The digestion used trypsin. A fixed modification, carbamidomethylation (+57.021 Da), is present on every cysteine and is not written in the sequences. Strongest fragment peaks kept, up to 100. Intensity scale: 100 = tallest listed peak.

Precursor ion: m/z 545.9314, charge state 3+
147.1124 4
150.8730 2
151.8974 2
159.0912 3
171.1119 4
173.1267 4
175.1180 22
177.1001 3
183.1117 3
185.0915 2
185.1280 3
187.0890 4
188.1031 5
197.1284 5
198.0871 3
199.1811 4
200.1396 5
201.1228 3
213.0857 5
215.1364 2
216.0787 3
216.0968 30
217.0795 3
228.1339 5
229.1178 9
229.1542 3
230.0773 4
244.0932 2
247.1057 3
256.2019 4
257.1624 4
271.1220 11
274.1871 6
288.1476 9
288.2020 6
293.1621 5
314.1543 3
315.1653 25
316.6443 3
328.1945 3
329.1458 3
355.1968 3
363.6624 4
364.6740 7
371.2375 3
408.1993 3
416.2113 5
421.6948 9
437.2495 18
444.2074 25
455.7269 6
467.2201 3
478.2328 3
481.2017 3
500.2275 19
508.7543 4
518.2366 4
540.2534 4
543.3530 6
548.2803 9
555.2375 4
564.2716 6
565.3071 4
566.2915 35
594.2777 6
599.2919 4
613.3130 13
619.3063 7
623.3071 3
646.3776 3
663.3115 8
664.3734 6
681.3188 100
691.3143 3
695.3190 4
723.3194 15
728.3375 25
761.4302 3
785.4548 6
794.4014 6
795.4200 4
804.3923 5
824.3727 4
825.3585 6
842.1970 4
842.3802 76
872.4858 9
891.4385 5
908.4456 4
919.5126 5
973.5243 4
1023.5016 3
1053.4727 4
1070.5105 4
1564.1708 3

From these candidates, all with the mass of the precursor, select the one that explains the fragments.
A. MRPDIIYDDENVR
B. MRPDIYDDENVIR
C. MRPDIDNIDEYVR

It is C, MRPDIDNIDEYVR. b and y ions matched: 5 for A, 5 for B and 15 for C.

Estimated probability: 0.99
Labelled peaks: 175.1180 [y1 +R], 274.1871 [y2 +V], 437.2495 [y3 +Y], 566.2915 [y4 +E], 681.3188 [y5 +D], 794.4014 [y6 +I], 908.4456 [y7 +N], 288.1476 [b2 +MR], 500.2275 [b4 +PD], 613.3130 [b5 +I], 728.3375 [b6 +D], 364.6740 [b6++], 842.3802 [b7 +N], 421.6948 [b7++], 478.2328 [b8++ +I], 257.1624 [y2-NH3], 548.2803 [y4-H2O], 663.3115 [y5-H2O], 271.1220 [b2-NH3], 824.3727 [b7-H2O], 825.3585 [b7-NH3], 1053.4727 [b9-NH3], 540.2534 [precursor-NH3+++], 185.0915 [internal-PD-CO], 200.1396 [internal-NI-CO], 201.1228 [internal-DI-CO], 213.0857 [internal-PD], 228.1339 [internal-NI], 229.1178 [internal-DI], 230.0773 [internal-DN], 555.2375 [internal-PDIDN]